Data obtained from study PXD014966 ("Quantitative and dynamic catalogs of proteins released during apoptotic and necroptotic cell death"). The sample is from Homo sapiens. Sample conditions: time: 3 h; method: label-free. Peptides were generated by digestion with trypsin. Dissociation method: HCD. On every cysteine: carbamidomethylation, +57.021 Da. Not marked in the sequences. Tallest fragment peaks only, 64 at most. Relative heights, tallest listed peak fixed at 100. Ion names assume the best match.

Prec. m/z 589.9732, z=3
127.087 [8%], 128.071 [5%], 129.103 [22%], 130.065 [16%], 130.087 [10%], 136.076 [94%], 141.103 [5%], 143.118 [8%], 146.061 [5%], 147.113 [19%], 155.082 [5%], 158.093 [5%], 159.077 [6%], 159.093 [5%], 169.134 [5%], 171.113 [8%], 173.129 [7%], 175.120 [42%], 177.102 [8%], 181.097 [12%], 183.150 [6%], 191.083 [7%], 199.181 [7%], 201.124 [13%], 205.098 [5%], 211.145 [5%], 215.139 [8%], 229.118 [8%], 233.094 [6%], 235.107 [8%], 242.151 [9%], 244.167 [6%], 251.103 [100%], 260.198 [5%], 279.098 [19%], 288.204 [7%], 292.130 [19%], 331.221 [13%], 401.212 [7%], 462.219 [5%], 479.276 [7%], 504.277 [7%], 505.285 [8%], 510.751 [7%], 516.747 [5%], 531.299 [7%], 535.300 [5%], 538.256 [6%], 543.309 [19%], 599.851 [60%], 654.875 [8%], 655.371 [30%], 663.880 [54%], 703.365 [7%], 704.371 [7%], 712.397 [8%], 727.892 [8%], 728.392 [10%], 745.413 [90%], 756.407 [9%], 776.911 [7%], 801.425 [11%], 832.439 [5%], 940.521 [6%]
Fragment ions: y1 +R 175.120; y2 +R 331.221; y4 +AE 531.299; y8++ 479.276; y9++ +Q 543.309; y10++ +L 599.851; y11++ +Q 663.880; y12++ +Y 745.413; b2 +DY 279.098; y1-NH3 158.093; y6-NH3 756.407; y8-NH3 940.521; y11-H2O++ 654.875; y11-NH3++ 655.371; a2 251.103; int. QL 242.151; int. YQ 292.130; imm. Y 136.076
First choice: DYYQLQAILEAERR - 0.99
Modified residues: none
Chemical formula: C78H122N22O25
Calculated mass: 1766.8951 Da
Share of listed intensity explained: 62%
Bonds covered: 8 of 13
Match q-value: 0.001
Species: Homo sapiens
Measured neutral mass: 1766.898 Da
Order not shown by the fragments: D1-Y2, A7-E10, A11-E12